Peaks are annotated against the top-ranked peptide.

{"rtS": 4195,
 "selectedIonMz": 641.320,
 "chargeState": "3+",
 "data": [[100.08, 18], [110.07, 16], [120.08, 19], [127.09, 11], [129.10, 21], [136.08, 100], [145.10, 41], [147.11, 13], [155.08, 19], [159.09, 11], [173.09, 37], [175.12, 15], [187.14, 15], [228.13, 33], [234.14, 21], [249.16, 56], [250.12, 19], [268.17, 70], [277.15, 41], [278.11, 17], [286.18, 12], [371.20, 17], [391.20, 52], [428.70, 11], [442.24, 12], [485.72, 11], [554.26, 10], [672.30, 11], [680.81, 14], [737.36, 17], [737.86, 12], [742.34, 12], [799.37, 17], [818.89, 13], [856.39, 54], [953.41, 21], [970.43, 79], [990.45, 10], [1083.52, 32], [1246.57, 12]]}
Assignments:
ion	m/z
imm H	110.07
y1-H2O	129.10
imm Y	136.08
a2	145.10
y1	147.11
b2-H2O	155.08
b2	173.09
int LN	228.13
y2	234.14
int LY-CO	249.16
int NY-CO	250.12
b3-H2O	268.17
int LY	277.15
int NY	278.11
b3	286.18
y3	371.20
int YLN	391.20
y9 2+	428.70
y4	442.24
y10 2+	485.72
y5-NH3	554.26
y13-NH3 2+	672.30
y13 2+	680.81
y14 2+	737.36
y7	742.34
y8	799.37
y15 2+	818.89
y9	856.39
y10-NH3	953.41
y10	970.43
y11	1083.52
y12	1246.57
Proposed peptides:
  ATLYLNYLNGGGNEAHSK [99%]
PTMs: none
Matched intensity: 89%
Bond coverage: 14 of 17
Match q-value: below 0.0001
Organism: Marchantia polymorpha
Observed mass: 1920.938 Da
Stretches of unproven order: A1-T2, G12-E14

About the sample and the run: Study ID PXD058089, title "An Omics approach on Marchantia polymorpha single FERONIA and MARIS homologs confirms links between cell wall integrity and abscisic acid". The sample analysed here came from Marchantia polymorpha. Recorded for this sample: run type: fraction series; material: thallus with rhizoids; pooled conditions: Tak-1, Tak-2, Mpfer-1, Mpmri-1; extract: strong cation exchange fractionation; fraction: SCX fraction 8. The protease here was trypsin. Spectra from Q Exactive Plus, fragmentation method HCD.